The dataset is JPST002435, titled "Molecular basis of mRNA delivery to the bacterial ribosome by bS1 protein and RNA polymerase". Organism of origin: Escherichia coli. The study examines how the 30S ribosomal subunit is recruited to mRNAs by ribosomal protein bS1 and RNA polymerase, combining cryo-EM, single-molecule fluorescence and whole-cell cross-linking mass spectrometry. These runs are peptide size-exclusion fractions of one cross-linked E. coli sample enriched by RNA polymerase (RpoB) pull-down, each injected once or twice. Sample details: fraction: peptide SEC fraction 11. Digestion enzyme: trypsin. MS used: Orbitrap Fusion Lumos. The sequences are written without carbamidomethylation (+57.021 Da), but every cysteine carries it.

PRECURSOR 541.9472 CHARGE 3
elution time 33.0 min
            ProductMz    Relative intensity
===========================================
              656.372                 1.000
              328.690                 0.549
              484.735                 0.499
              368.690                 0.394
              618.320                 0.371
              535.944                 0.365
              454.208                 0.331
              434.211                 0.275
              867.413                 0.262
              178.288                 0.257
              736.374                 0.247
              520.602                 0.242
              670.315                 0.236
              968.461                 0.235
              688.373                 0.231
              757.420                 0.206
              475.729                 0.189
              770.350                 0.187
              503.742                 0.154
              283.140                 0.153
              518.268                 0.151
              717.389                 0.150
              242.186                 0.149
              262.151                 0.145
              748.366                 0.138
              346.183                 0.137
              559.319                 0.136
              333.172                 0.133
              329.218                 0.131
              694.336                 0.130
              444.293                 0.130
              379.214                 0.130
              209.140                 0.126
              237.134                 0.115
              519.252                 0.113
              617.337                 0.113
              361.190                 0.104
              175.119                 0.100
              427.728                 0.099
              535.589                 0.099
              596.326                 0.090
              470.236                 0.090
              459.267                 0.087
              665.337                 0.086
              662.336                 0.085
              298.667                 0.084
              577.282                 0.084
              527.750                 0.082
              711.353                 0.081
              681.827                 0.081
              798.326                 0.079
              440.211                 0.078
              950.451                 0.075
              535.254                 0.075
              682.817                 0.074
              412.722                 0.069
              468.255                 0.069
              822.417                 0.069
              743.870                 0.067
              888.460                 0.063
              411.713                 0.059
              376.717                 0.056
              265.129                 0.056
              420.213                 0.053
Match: LRHEEAMTPDAVVR
Match probability: 99%
Could also be: n/a
Molecular formula: C68H114N22O22S | Share of listed intensity explained: 47% | Backbone bonds with an ion: 7 of 13 | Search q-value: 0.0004 | Order taken from the database: L1-E5, A11-V13
Fragment annotation: 656.372 [y6] | 328.690 [y6++] | 484.735 [b8++] | 368.690 [b6++] | 535.944 [p-H2O+++] | 434.211 [b7++] | 867.413 [b7] | 736.374 [b6] | 968.461 [b8] | 757.420 [y7] | 475.729 [b8-H2O++] | 559.319 [y5] | 333.172 [b5++] | 444.293 [y4] | 379.214 [y7++] | 175.119 [y1] | 665.337 [b5] | 950.451 [b8-H2O] | 888.460 [y8]